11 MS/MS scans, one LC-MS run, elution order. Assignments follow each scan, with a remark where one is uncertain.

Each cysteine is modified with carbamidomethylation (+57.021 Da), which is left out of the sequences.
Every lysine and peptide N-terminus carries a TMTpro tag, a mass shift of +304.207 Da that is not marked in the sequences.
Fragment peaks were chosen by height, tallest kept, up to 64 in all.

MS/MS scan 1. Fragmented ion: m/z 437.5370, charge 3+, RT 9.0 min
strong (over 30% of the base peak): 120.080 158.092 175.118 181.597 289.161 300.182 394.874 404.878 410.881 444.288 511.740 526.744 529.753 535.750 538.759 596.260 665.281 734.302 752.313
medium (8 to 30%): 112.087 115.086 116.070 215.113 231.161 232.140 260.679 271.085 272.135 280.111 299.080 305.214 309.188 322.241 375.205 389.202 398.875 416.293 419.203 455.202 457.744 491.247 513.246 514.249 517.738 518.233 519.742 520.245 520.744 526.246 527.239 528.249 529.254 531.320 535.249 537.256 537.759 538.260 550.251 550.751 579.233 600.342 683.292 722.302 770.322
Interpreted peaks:
175.118,y1 +R
232.140,y2 +G
289.161,y3 +G
596.260,y5 +CF
231.161,b1 2+ +R
158.092,y1-NH3
215.113,y2-NH3
272.135,y3-NH3
419.203,y4-NH3
579.233,y5-NH3
665.281,y6-H3PO4
752.313,y7-H3PO4
531.320,b2-NH3
309.188,b3-H3PO4 2+
389.202,b4-H3PO4 2+
491.247,b6-H3PO4 2+
404.878,parent-H3PO4 3+
112.087,Imm-R-NH3
120.080,Imm-F
305.214,cleaved tag
Match: RSS[+79.9663]CFGGR
Match probability: 50%
Alternatives: RS[+79.9663]SCFGGR [45%]
Taxon: Mus musculus
Measured neutral mass: 1309.589 Da

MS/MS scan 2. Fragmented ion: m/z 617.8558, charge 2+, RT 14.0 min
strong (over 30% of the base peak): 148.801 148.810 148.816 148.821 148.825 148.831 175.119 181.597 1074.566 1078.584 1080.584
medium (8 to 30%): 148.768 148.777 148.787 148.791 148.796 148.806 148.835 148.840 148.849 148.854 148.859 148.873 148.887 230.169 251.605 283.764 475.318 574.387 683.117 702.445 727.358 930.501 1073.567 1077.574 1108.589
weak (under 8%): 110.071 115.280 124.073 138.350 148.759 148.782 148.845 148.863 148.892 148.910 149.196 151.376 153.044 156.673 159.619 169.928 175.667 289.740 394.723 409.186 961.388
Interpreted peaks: -
Match: no reliable match
Measured neutral mass: 1233.697 Da

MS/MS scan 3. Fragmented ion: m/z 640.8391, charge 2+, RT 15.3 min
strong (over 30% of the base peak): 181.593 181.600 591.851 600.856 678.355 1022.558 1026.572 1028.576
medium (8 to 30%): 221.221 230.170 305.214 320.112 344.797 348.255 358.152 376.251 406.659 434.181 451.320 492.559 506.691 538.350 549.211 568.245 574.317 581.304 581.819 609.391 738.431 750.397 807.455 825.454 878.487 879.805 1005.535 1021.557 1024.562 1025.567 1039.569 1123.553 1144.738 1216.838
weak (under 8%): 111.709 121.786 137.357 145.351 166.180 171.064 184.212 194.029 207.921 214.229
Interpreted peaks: -
Match: not identified
Measured neutral mass: 1279.664 Da

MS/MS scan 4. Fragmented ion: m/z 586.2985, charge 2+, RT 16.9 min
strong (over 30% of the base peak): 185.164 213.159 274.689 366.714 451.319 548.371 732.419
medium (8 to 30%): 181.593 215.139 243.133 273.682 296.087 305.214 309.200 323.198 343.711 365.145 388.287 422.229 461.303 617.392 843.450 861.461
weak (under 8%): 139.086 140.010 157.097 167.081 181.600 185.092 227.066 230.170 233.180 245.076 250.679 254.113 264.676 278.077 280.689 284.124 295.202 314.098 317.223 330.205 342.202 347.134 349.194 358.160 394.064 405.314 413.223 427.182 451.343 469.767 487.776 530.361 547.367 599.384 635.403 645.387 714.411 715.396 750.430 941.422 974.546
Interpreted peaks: -
Match: not identified
Measured neutral mass: 1170.582 Da

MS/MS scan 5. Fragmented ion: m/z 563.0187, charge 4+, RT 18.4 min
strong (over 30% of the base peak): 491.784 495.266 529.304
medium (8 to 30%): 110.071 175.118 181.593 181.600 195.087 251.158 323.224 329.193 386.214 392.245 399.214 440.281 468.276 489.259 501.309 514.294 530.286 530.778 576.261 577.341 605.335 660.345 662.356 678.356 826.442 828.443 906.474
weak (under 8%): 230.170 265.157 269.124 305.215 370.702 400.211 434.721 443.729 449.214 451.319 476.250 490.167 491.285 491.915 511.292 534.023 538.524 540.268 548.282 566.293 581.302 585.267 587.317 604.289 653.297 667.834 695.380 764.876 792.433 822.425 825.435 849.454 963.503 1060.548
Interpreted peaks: -
Match: no peptide assigned
Measured neutral mass: 2248.046 Da

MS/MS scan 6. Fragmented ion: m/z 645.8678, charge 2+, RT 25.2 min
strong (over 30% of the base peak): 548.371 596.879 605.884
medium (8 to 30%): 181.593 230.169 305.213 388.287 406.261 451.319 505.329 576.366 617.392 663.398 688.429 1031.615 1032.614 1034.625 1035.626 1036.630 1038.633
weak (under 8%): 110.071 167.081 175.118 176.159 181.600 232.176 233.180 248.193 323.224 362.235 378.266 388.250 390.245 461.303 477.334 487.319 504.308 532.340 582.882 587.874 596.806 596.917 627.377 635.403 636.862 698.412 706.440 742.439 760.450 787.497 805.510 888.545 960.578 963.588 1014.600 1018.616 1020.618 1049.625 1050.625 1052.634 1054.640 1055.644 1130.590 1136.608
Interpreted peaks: -
Match: unidentified
Measured neutral mass: 1289.721 Da

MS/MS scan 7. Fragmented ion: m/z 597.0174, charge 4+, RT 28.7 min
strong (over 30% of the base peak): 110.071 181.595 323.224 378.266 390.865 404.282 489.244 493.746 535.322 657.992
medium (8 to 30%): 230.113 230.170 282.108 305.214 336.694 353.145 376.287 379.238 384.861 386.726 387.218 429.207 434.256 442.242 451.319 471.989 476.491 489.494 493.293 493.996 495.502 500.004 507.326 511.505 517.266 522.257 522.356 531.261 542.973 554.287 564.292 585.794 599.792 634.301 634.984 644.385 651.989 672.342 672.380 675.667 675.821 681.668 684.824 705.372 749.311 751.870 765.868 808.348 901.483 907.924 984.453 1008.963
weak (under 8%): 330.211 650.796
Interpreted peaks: -
Match: unidentified
Measured neutral mass: 2384.040 Da

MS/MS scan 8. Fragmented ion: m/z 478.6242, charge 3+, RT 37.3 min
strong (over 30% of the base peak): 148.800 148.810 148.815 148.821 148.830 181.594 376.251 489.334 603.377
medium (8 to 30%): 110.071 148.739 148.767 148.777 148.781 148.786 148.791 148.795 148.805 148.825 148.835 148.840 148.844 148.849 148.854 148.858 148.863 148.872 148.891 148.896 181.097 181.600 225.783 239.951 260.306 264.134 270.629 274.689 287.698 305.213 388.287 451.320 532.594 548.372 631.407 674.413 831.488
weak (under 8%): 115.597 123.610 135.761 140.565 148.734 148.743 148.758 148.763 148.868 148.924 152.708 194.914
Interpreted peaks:
451.320,y1 +K
548.372,y2 +P
274.689,y2 2+
489.334,b2 +LA
674.413,b4 +AN
305.213,cleaved tag
Match: LAANPDPK
Match probability: 35%
Measured neutral mass: 1432.851 Da

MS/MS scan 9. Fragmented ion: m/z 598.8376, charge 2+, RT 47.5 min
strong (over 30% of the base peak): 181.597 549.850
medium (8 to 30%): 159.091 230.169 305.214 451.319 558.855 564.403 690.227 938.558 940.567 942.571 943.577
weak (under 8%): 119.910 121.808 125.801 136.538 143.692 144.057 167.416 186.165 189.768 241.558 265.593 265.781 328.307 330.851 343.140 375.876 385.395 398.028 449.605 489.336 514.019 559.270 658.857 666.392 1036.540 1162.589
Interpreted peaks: -
Match: no reliable match
Measured neutral mass: 1195.661 Da

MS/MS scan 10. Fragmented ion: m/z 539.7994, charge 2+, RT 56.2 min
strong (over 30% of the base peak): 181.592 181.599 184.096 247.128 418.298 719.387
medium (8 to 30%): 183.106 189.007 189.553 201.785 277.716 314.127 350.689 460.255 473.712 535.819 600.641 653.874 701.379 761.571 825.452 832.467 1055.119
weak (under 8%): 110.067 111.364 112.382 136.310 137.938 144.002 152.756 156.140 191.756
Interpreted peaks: -
Match: none found
Measured neutral mass: 1077.584 Da

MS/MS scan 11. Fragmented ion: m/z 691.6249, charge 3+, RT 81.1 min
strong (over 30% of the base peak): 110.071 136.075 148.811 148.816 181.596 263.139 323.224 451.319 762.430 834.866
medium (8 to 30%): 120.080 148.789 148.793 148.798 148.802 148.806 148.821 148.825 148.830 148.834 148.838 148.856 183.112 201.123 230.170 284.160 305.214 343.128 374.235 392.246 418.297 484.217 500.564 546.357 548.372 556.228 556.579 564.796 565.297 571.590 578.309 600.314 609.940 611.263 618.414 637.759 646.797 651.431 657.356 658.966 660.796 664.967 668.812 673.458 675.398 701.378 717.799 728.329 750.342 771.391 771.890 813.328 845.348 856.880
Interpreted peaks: -
Match: no reliable match
Measured neutral mass: 2071.853 Da

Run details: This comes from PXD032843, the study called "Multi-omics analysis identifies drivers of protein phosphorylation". Derived from Mus musculus. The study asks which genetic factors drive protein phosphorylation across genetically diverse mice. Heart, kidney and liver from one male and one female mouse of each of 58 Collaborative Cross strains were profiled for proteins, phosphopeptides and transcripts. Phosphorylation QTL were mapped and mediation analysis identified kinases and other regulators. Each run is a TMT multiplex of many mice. Conditions of this sample: strain: Collaborative Cross strains (mixed in multiplex); material: heart; treatment: fasted 6 hours; extract: Fe-NTA phosphopeptide enrichment; multiplexed samples: male and female mice of 58 Collaborative Cross strains plus pooled reference. Digestion: trypsin. Fragmentation was done with HCD.